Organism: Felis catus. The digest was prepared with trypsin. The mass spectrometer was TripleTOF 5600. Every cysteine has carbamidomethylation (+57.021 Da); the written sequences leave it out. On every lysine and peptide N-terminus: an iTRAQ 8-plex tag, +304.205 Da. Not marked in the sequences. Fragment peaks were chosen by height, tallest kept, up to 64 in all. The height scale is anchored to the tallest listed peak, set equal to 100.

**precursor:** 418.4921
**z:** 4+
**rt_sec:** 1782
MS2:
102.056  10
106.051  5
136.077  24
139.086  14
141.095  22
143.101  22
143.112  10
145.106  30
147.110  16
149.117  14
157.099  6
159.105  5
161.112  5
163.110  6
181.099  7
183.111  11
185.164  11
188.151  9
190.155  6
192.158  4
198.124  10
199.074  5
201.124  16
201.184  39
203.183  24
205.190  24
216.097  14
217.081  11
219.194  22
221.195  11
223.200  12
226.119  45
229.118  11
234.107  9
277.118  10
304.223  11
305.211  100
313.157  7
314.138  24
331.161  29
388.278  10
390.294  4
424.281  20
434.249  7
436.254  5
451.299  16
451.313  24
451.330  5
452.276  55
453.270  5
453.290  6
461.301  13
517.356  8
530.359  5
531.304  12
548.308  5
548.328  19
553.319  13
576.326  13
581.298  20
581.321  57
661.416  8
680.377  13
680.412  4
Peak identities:
- y1 +S, 106.051
- y2 +Q, 234.107
- y3 +P, 331.161
- b1 +F, 452.276
- b2 +E, 581.321
- y2-18, 216.097
- y2-17, 217.081
- y3-18, 313.157
- y3-17, 314.138
- a1, 424.281
- a2, 553.319
- int IDK, 661.416
- immonium E, 102.056
- cleaved tag, 305.211
Peptide matches:
#1 FEVIDKPQS: 99%
Modifications: only the fixed ones
Molecular formula: C62[13C]14H123N17[15N]2O22
Calculated monoisotopic mass: 1669.9500 Da
Explained intensity: 35%
Cleavages seen: 5 of 8
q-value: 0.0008
From protein: ATP synthase peripheral stalk subunit F6, mitochondrial (ATP5PF, A0ABI7YEX0)
Protein's organism: Felis catus
Observed mass: 1669.939 Da